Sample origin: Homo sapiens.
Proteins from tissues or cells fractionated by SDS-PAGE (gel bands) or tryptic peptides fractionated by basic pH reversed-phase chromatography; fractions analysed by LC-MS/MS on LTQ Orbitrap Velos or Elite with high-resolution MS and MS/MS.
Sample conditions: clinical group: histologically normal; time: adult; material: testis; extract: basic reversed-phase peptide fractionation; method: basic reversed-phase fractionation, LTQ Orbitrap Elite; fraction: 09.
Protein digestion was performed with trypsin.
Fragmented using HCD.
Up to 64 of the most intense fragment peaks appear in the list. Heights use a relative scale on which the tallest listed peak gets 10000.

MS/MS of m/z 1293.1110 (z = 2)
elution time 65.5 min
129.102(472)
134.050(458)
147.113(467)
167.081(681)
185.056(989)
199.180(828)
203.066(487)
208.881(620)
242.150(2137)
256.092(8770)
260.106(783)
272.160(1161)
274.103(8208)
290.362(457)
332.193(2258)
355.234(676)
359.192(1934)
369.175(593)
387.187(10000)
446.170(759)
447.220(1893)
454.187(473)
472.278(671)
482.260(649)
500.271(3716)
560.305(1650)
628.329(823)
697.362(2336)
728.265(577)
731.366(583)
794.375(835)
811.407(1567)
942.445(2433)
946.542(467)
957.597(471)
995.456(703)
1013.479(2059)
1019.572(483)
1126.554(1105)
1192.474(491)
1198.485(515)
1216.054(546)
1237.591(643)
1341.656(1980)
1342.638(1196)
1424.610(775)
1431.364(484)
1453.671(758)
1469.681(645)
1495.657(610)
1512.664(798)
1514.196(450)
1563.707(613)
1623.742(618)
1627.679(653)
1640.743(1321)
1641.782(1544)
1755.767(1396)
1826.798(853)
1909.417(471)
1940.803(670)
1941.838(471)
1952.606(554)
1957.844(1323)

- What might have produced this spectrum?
  DSALIQMADGNQSQLAMNHLN(deam)GQK 0.99

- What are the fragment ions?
  129.102 is y1-H2O, 147.113 is y1, 185.056 is b2-H2O, 203.066 is b2, 242.150 is int(IQ), 256.092 is b3-H2O, 260.106 is int(QM), 272.160 is int(SAL), 274.103 is b3, 332.193 is y3, 355.234 is int(LIQ), 359.192 is a4, 369.175 is b4-H2O, 387.187 is b4, 446.170 is int(QMAD), 447.220 is y4, 454.187 is int(AMNH), 472.278 is a5, 482.260 is b5-H2O, 500.271 is b5, 560.305 is y5, 628.329 is b6, 697.362 is y6, 794.375 is y7-NH3, 811.407 is y7, 942.445 is y8, 1013.479 is y9, 1237.591 is y11-NH3, 1341.656 is y12, 1623.742 is y15-NH3